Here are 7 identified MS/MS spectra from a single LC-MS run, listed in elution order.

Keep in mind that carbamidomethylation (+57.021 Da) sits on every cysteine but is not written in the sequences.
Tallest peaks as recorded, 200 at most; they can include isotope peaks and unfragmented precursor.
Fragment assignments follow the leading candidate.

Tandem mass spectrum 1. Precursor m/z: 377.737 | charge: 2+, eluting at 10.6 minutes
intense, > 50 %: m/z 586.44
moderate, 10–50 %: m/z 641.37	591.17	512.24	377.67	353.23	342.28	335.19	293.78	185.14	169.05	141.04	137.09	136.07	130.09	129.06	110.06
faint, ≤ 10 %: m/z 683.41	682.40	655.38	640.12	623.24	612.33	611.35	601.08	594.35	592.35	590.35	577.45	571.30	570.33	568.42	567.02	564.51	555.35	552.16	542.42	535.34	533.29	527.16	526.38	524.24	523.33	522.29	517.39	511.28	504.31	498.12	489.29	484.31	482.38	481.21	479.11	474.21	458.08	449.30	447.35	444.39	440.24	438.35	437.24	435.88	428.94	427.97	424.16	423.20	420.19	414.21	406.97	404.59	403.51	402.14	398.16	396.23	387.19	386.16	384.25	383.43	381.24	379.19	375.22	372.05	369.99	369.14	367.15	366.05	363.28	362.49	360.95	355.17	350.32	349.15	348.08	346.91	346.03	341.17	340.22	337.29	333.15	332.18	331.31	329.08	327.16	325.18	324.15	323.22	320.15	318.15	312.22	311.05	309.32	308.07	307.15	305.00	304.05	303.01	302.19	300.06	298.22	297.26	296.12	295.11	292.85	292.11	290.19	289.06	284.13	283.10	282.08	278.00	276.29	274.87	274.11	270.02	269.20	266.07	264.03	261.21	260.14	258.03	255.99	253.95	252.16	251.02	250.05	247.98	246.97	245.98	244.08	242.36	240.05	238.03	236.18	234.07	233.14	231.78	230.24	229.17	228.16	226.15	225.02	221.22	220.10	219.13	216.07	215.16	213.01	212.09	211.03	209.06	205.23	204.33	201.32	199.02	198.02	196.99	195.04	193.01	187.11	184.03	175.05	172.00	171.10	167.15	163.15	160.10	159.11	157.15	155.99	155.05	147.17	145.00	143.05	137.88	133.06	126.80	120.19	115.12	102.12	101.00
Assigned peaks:
m/z 185.14: y1
m/z 353.23: y3
m/z 586.44: y5
m/z 293.78: y5++
m/z 342.28: y6++
m/z 169.05: b2
m/z 335.19: y3-H2O
m/z 141.04: a2
Top hit: APPK[Label:13C(6)15N(2)]PAR[Label:13C(6)15N(4)], confident, 99%
Theoretical neutral mass: 753.4616 Da
Bonds covered: 4 of 6
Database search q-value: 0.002

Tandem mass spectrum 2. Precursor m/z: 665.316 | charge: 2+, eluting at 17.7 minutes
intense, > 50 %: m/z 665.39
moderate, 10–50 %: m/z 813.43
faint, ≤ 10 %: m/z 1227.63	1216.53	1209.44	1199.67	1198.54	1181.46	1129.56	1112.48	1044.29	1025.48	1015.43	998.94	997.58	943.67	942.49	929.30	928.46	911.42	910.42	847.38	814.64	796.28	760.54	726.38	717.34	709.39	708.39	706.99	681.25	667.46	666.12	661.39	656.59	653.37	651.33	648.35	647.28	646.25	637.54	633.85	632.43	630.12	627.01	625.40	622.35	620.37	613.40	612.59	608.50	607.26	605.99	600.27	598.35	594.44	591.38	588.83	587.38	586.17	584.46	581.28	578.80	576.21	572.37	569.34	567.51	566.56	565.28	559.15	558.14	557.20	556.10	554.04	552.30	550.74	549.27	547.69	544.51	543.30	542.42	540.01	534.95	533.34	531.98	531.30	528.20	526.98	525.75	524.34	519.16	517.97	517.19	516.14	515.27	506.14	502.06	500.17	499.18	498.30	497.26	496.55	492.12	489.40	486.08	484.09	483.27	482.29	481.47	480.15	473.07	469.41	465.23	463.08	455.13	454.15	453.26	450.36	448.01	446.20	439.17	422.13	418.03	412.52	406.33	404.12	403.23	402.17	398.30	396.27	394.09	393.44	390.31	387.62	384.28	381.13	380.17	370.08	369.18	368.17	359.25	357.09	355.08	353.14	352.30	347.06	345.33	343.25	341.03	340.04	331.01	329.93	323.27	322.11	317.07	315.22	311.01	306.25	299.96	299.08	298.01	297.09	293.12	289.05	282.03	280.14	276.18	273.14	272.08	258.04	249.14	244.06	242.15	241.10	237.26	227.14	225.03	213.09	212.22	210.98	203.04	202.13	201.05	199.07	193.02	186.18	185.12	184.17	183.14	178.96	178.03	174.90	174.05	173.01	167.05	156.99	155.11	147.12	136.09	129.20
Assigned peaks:
m/z 185.12: y1
m/z 242.15: y2
m/z 370.08: y3
m/z 483.27: y4
m/z 598.35: y5
m/z 726.38: y6
m/z 813.43: y7
m/z 928.46: y8
m/z 1015.43: y9
m/z 1129.56: y10
m/z 565.28: y10++
m/z 1216.53: y11
m/z 201.05: b2
m/z 315.22: b3
m/z 402.17: b4
m/z 517.19: b5
m/z 847.38: b8
m/z 167.05: y1-H2O
m/z 353.14: y3-NH3
m/z 708.39: y6-H2O
m/z 709.39: y6-NH3
m/z 910.42: y8-H2O
m/z 1198.54: y11-H2O
m/z 183.14: b2-H2O
m/z 499.18: b5-H2O
m/z 656.59: parent-H2O++
m/z 484.09: y4 isotope
m/z 929.30: y8 isotope
m/z 1199.67: y11-H2O isotope
Top hit: LSNSDSQDIQGR[Label:13C(6)15N(4)], confident, 99%
Theoretical neutral mass: 1328.6196 Da
Bonds covered: 11 of 11
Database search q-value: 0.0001

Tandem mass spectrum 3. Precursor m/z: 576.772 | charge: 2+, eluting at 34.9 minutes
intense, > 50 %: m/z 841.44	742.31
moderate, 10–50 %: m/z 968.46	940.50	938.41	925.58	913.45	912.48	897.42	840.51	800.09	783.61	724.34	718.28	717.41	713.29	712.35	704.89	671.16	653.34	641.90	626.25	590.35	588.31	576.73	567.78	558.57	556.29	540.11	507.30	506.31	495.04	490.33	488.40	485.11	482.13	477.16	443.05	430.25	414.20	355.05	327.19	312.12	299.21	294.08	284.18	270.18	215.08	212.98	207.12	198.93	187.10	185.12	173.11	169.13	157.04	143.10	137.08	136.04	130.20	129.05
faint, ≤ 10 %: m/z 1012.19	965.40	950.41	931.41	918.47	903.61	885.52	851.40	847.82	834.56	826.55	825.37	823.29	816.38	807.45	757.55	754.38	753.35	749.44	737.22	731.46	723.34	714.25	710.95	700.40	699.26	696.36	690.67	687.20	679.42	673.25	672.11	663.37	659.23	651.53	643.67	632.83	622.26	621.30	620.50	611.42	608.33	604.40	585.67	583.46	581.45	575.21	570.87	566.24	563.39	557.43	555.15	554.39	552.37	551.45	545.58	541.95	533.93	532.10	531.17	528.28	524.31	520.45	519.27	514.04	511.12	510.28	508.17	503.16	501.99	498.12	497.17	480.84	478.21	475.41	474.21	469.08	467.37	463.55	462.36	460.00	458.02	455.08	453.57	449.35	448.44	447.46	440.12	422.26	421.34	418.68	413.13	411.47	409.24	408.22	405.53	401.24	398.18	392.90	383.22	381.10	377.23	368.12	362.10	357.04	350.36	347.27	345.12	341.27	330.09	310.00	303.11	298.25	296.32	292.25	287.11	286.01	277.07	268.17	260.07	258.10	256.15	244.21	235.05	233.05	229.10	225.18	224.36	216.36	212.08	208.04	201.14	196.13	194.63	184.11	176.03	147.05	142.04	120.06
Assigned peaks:
m/z 345.12: y2
m/z 508.17: y3
m/z 671.16: y4
m/z 742.31: y5
m/z 841.44: y6
m/z 940.50: y7
m/z 212.98: b2
m/z 312.12: b3
m/z 968.46: b8
m/z 294.08: b3-H2O
m/z 950.41: b8-H2O
m/z 284.18: a3
m/z 185.12: y1 or a2
m/z 567.78: parent-H2O++
m/z 136.04: imm(Y)
m/z 672.11: y4 isotope
Top hit: DPVVAYYCR[Label:13C(6)15N(4)], confident, 99%
Theoretical neutral mass: 1151.5309 Da
Bonds covered: 7 of 8
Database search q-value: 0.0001

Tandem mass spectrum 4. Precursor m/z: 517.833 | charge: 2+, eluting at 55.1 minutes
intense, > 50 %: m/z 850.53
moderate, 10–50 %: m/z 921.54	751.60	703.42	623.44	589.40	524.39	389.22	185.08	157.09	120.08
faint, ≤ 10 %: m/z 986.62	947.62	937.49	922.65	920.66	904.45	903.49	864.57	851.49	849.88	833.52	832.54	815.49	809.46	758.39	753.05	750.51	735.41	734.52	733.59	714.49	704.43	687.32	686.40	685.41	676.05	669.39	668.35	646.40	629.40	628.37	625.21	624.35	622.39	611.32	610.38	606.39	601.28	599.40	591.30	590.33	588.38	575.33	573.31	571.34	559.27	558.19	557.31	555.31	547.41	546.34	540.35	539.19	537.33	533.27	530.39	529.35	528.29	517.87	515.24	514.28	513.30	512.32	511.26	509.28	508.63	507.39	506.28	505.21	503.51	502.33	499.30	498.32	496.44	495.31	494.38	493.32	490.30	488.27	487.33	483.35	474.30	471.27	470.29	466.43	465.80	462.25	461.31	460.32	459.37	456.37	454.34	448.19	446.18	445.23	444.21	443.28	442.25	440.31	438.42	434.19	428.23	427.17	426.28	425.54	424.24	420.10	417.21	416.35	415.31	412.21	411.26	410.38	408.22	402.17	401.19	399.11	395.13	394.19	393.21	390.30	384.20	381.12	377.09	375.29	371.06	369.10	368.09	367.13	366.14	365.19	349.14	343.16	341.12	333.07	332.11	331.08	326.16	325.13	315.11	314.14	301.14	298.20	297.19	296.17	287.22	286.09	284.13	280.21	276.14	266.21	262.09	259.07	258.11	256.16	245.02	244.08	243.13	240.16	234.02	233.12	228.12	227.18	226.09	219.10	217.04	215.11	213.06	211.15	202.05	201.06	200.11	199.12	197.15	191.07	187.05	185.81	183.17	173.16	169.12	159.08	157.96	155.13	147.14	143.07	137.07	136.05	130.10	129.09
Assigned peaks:
m/z 298.20: y2
m/z 411.26: y3
m/z 524.39: y4
m/z 623.44: y5
m/z 751.60: y6
m/z 850.53: y7
m/z 284.13: b3
m/z 412.21: b4
m/z 511.26: b5
m/z 266.21: b3-H2O
m/z 157.09: a2
m/z 185.08: y1 or b2
m/z 851.49: y7 isotope
Top hit: SPVQVILLR[Label:13C(6)15N(4)], confident, 99%
Theoretical neutral mass: 1033.6523 Da
Bonds covered: 6 of 8
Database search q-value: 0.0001

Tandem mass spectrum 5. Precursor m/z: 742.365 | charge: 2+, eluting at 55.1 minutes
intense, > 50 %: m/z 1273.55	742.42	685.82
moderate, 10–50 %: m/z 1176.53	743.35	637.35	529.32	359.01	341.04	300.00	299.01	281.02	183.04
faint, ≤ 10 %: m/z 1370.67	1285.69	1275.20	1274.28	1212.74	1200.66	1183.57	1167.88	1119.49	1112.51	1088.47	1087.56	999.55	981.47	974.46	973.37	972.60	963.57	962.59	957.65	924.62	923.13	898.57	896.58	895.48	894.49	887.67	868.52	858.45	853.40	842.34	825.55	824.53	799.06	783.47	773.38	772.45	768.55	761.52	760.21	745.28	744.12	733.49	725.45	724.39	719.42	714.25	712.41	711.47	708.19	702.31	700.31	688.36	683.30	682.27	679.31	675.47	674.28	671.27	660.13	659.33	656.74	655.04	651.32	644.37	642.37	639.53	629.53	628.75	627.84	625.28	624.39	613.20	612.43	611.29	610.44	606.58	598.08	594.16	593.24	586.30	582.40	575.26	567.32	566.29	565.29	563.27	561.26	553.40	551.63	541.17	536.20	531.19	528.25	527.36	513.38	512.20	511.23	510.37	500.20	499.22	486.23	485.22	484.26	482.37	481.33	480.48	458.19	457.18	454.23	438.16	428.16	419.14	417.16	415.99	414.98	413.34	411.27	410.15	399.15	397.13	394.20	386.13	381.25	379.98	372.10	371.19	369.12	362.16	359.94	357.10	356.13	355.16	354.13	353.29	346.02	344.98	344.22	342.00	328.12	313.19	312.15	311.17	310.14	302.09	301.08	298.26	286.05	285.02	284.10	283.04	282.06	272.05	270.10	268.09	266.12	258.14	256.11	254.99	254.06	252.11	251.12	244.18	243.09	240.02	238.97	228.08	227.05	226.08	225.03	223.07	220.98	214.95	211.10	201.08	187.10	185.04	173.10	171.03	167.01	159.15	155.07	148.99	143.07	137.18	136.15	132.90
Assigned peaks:
m/z 458.19: y3
m/z 529.32: y4
m/z 644.37: y5
m/z 858.45: y7
m/z 972.60: y8
m/z 1119.49: y9
m/z 1176.53: y10
m/z 1273.55: y11
m/z 637.35: y11++
m/z 1370.67: y12
m/z 685.82: y12++
m/z 211.10: b2
m/z 724.39: b7-NH3
m/z 183.04: a2
Top hit: LPPGFNDVDALCR[Label:13C(6)15N(4)], confident, 99%
Theoretical neutral mass: 1482.7165 Da
Bonds covered: 9 of 12
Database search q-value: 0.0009

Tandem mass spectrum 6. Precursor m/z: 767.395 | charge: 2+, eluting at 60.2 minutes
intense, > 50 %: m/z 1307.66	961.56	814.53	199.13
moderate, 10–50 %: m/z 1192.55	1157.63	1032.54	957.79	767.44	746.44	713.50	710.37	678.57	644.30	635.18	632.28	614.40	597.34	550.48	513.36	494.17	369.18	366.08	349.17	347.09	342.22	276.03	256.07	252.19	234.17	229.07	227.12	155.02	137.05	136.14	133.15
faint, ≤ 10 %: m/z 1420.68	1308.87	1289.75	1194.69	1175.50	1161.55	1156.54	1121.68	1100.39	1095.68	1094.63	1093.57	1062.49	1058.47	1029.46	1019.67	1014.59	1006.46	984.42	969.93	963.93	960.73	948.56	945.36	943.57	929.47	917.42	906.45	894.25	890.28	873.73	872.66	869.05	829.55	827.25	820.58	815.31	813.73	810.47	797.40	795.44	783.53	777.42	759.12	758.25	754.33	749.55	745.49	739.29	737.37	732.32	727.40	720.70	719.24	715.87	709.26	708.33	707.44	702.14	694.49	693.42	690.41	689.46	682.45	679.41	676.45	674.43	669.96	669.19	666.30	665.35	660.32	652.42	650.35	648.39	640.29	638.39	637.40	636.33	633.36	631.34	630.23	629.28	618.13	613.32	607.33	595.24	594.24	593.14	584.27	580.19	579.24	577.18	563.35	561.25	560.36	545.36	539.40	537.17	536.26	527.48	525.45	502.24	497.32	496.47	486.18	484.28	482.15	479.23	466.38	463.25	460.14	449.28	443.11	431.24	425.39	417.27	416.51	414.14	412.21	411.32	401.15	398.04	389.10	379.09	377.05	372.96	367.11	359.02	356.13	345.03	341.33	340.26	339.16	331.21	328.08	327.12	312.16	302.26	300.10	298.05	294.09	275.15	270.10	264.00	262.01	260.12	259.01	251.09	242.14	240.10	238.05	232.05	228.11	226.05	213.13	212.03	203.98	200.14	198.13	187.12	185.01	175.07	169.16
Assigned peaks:
m/z 155.02: y1
m/z 252.19: y2
m/z 513.36: y4
m/z 614.40: y5
m/z 713.50: y6
m/z 814.53: y7
m/z 961.56: y8
m/z 1032.54: y9
m/z 1192.55: y10
m/z 1307.66: y11
m/z 1420.68: y12
m/z 227.12: b2
m/z 342.22: b3
m/z 502.24: b4
m/z 234.17: y2-H2O
m/z 943.57: y8-H2O
m/z 1014.59: y9-H2O
m/z 484.28: b4-H2O
m/z 199.13: a2
Top hit: IIDCAFTVTFNPK[Label:13C(6)15N(2)], confident, 99%
Theoretical neutral mass: 1532.7789 Da
Bonds covered: 11 of 12
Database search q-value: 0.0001

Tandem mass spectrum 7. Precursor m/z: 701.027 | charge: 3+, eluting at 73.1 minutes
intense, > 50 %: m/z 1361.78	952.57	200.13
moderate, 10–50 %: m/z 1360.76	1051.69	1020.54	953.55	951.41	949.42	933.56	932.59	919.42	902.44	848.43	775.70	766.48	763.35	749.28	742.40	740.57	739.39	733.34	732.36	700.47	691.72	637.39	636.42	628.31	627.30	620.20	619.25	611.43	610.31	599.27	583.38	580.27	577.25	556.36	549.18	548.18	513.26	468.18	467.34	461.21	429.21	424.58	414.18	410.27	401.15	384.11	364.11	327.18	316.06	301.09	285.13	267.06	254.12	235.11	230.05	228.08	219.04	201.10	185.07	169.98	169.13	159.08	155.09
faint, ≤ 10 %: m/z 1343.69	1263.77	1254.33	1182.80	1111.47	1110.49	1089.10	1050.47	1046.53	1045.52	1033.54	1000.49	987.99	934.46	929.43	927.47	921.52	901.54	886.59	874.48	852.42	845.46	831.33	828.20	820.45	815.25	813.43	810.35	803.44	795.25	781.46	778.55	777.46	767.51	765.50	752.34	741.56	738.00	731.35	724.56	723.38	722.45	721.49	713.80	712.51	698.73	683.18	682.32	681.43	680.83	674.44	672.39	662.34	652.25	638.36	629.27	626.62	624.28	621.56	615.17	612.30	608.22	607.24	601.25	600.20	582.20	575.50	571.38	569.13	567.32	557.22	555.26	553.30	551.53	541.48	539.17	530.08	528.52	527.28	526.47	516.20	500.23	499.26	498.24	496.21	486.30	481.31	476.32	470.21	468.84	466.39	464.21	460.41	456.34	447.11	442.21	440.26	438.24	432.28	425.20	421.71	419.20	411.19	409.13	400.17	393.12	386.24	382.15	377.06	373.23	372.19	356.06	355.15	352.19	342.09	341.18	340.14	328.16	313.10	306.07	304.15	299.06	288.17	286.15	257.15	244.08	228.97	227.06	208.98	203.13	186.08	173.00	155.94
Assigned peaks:
m/z 155.09: y1
m/z 254.12: y2
m/z 467.34: y4
m/z 580.27: y5
m/z 637.39: y6
m/z 766.48: y7
m/z 952.57: y8
m/z 1051.69: y9
m/z 627.30: y11++
m/z 803.44: y15++
m/z 409.13: b3
m/z 496.21: b4
m/z 553.30: b5
m/z 749.28: b7
m/z 848.43: b8
m/z 919.42: b9
m/z 460.41: b9++
m/z 1050.47: b10
m/z 731.35: b7-H2O
m/z 159.08: imm(W)
m/z 638.36: y6 isotope
m/z 767.51: y7 isotope
m/z 953.55: y8 isotope
Top hit: YMNSGPVVAMVWEGLNVVK[Label:13C(6)15N(2)], confident, 99%
Theoretical neutral mass: 2100.0628 Da
Bonds covered: 14 of 18
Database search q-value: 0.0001

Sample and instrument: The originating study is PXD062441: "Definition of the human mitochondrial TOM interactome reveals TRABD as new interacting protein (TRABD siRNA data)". Species sampled: Homo sapiens. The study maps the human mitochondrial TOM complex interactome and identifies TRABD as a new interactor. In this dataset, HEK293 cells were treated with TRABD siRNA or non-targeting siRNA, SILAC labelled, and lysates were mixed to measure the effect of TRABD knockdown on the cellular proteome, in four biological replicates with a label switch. SILAC-labelled HEK293 Flp-In T-REx cells, siRNA knockdown for 72 h, equal lysate amounts mixed, urea lysis, reduction/alkylation, tryptic in-solution digestion; Vanquish Neo UHPLC coupled to Orbitrap Ascend Tribrid. Sample details: strain: HEK293 Flp-In T-REx; material: whole cell lysate; medium: SILAC DMEM high glucose with 10% dialyzed FBS; time: 72 h after siRNA transfection; silac mix: TRABD siRNA versus non-targeting siRNA. Digested with trypsin. Which instrument and fragmentation? Orbitrap Ascend and HCD. Fragments were measured at unit resolution, so match them within 0.5 m/z.